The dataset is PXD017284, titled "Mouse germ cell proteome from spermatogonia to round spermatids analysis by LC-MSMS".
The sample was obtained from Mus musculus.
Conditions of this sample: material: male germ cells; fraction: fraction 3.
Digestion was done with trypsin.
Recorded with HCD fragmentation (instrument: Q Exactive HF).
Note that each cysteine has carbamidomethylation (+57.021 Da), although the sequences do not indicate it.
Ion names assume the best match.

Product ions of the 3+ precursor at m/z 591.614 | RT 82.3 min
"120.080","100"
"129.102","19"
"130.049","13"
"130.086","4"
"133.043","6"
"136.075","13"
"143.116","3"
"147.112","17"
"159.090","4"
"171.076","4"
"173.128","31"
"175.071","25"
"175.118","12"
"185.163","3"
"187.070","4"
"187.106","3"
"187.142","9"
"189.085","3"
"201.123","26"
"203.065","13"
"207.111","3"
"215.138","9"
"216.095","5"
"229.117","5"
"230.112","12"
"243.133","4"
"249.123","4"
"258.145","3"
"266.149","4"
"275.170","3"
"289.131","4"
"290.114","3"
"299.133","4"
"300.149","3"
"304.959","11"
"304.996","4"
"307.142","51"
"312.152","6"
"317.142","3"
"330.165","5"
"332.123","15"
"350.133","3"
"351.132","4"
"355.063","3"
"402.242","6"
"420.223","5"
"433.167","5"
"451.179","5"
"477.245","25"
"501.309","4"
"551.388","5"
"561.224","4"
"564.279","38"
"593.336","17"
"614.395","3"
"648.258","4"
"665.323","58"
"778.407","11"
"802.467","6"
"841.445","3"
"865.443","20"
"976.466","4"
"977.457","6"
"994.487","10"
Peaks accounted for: 147.11 is y1, 307.14 is y2, 420.22 is y3, 477.25 is y4, 564.28 is y5, 665.32 is y6, 778.41 is y7, 865.44 is y8, 994.49 is y9, 203.07 is b2, 350.13 is b3, 451.18 is b4, 129.10 is y1-H2O, 130.09 is y1-NH3, 289.13 is y2-H2O, 290.11 is y2-NH3, 976.47 is y9-H2O, 977.46 is y9-NH3, 332.12 is b3-H2O, 433.17 is b4-H2O, 561.22 is b5-H2O, 648.26 is b6-H2O, 175.07 is a2, 171.08 is internal TS-H2O, 173.13 is internal SL-CO, 187.14 is internal LT-CO, 189.09 is internal TS, 201.12 is internal SL, 215.14 is internal LT, 216.10 is internal QS, 230.11 is internal TQ, 243.13 is internal LE, 249.12 is internal FT, 258.15 is internal SGL, 299.13 is internal TQS-H2O, 312.15 is internal SLE-H2O, 317.14 is internal TQS, 330.17 is internal SLE, 120.08 is F immonium, 133.04 is C(cam) immonium
Candidate: DSFTQSLESLTSGLCK
Probability: 0.99
Modified residues: only the fixed ones; Chemical formula: C74H121N19O29S; Intensity explained: 81%; Bond coverage: 12 of 15; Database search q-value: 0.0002; Protein match: Lysine-specific demethylase 3B (Kdm3b, Q6ZPY7); Protein's organism: Mus musculus; Observed mass: 1771.820 Da; Order not fixed by the main ion series: D1-S2, Q5-L7
Probable second peptide in the scan: KPLVIIAEDVDGEALSTLVLNR, charge 4, m/z 592.09; its peaks: 175.12 is y1, 402.24 is y3, 501.31 is y4, 551.39 is b5, 614.40 is y5